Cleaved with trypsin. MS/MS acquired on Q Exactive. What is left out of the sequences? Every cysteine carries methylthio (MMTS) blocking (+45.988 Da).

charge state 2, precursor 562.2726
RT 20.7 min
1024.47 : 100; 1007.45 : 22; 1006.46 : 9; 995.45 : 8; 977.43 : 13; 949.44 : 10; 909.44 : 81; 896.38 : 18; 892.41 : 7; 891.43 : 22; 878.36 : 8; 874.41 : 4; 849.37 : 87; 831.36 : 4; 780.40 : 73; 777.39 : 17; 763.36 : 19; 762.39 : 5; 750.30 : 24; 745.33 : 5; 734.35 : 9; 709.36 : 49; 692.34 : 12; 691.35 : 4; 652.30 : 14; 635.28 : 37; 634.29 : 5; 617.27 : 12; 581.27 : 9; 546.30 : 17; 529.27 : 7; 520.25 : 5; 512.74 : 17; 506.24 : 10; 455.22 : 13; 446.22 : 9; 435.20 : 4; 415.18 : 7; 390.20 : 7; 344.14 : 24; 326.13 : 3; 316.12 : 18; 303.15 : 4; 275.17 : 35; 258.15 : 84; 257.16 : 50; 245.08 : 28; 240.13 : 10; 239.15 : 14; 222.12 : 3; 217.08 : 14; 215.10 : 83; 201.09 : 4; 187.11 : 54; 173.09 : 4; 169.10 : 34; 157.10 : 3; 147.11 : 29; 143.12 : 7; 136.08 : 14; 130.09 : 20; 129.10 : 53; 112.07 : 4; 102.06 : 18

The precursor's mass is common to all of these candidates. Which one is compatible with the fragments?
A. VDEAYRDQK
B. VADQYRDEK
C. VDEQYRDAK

Result: A, VDEAYRDQK. Matched b and y ions: 16 for A, 4 for B and 10 for C.

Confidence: secure, 99%
Labelled peaks: y8+ at 1024.47 | b7+ at 849.37 | y2-NH3+ at 258.15 | b2+ at 215.10 | y7+ at 909.44 | y6+ at 780.40 | a2+ at 187.11 | y2-H2O+ at 257.16 | y5+ at 709.36 | y2+ at 275.17 | y1+ at 147.11 | internal-DE at 245.08 | b3+ at 344.14 | y8-NH3+ at 1007.45 | y7-H2O+ at 891.43 | y1-NH3+ at 130.09 | imm. E at 102.06 | y8++ at 512.74 | y4+ at 546.30 | internal-DE-CO at 217.08 | imm. Y at 136.08 | b8+ at 977.43 | y7++ at 455.22 | y5-NH3+ at 692.34 | internal-AYRD at 506.24 | a8+ at 949.44 | y7-H2O++ at 446.22 | b6+ at 734.35 | y8-H2O+ at 1006.46 | y7-NH3+ at 892.41 | y3+ at 390.20 | y4-NH3+ at 529.27 | b4+ at 415.18 | y6-H2O+ at 762.39 | internal-EAYR at 520.25 | y5-H2O+ at 691.35 | internal-EA at 201.09 | internal-EA-CO at 173.09 | b7-H2O+ at 831.36 | internal-YRD at 435.20 | b3-H2O+ at 326.13